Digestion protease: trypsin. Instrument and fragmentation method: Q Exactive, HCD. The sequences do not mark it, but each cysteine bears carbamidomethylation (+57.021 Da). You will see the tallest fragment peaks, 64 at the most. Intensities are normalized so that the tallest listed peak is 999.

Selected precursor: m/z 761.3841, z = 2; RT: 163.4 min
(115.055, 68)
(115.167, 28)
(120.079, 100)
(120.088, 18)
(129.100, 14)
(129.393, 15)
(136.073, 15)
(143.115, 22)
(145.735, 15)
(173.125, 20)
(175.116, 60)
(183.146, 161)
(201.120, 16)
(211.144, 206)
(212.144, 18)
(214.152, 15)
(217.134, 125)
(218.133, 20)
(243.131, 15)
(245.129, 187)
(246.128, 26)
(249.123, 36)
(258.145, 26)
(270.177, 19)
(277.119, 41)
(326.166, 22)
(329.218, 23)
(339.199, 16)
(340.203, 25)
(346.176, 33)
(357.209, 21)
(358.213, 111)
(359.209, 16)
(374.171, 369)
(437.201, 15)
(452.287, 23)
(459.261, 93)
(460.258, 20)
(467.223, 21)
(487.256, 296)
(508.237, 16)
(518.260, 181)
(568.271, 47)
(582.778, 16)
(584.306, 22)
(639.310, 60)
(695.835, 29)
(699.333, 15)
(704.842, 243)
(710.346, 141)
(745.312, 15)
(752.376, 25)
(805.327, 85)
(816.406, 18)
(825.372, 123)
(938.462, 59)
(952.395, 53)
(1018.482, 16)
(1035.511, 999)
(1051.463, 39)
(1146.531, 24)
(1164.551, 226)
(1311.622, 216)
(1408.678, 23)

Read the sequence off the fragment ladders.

Precursor record: m/z 761.3841 | charge 2+ | neutral mass 1520.754 Da.

y series from the C-terminal end, starting value H2O + H+ (19.018):
y1 175.116: +156.098 = R
y3 467.223: +292.107 = a gap that fits E + Y (order open)
y4 568.271: +101.048 = T
y5 639.310: +71.039 = A
y6 710.346: +71.036 = A
y7 825.372: +115.026 = D
y8 938.462: +113.090 = L/I
y9 1035.511: +97.049 = P
y10 1164.551: +129.040 = E
y11 1311.622: +147.071 = F
y12 1408.678: +97.056 = P
The whole peptide (MH+) lies 113.08 above the last y ion, matching L/I

b-ion series, N-terminus onward, starting at 1.007 (a proton):
b2 211.144: +210.137 = a gap that fits L/I + P (order open)
b3 358.213: +147.069 = F
b4 487.256: +129.043 = E
b5 584.306: +97.050 = P

These steps get as far as LPFEPLDAAT[gap 292.107]R, leaving the gaps open. Any L could be I.

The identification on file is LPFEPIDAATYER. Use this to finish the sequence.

- YE: calculated 292.106, observed 292.107
Peptide mass: 1520.751 Da (calculated).

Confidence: 0.99
Peak labels: 120.08 (immonium F), 175.12 (y1), 183.15 (a2), 211.14 (b2), 217.13 (internal PF-CO), 245.13 (internal PF), 249.12 (internal FE-CO), 277.12 (internal FE), 340.20 (b3-H2O), 358.21 (b3), 374.17 (internal PFE), 459.26 (a4), 467.22 (y3), 487.26 (b4), 518.26 (y9++), 568.27 (y4), 582.78 (y10++), 584.31 (b5), 639.31 (y5), 695.84 (y12-H2O++), 699.33 (internal PFEPID), 704.84 (y12++), 710.35 (y6), 752.38 (precursor-H2O++), 825.37 (y7), 938.46 (y8), 1018.48 (y9-NH3), 1035.51 (y9), 1146.53 (y10-H2O), 1164.55 (y10), 1311.62 (y11), 1408.68 (y12)